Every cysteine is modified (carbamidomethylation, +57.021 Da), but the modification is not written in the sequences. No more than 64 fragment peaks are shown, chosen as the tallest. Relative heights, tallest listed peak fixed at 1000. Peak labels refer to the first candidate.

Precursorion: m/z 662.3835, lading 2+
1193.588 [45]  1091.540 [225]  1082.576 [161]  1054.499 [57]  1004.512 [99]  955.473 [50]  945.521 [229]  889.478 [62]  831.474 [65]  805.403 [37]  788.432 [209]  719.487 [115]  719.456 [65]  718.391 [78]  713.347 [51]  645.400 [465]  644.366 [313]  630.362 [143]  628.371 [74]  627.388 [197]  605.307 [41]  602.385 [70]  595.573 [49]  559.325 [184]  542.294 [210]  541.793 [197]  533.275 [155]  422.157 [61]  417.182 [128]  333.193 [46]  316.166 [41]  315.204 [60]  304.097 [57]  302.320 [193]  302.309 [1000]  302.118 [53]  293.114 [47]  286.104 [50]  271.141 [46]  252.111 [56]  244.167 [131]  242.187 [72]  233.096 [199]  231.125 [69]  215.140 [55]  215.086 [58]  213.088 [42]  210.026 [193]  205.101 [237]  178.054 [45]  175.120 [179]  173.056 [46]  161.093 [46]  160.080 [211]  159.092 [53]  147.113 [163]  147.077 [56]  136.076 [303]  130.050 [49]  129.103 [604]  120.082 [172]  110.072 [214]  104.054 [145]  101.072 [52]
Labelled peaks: 110.072 = immonium H, 129.103 = y1-H2O+, 147.113 = y1+, 159.092 = immonium W, 242.187 = b2+, 316.166 = y2-NH3+, 333.193 = y2+, 533.275 = y9-NH3++, 541.793 = y9++, 542.294 = y9++ M+1, 605.307 = y5+, 718.391 = y6+, 719.456 = b6+, 831.474 = y7+, 945.521 = y8+, 1082.576 = y9+
Candidate: IKHNILTGNWK (99%)
Elemental formula: C61H98N18O15
Monoisotopic mass: 1322.7459 Da
Precursor error: +4.9 ppm
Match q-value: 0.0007
Protein's organism: Bos taurus
Observed mass: 1322.752 Da

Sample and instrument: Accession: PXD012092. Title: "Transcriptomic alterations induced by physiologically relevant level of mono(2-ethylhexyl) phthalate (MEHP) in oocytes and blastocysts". Sample species: Bos taurus. Pooled oocytes lysed in 8 M urea, reduced, alkylated, trypsin digested, desalted on Oasis HLB; nanoAcquity UPLC with a T3 HSS C18 column and a 155 min gradient; Q Exactive HF, DDA Top20. Conditions of this sample: material: in vitro matured oocytes (pool of 200). Digestion enzyme: trypsin.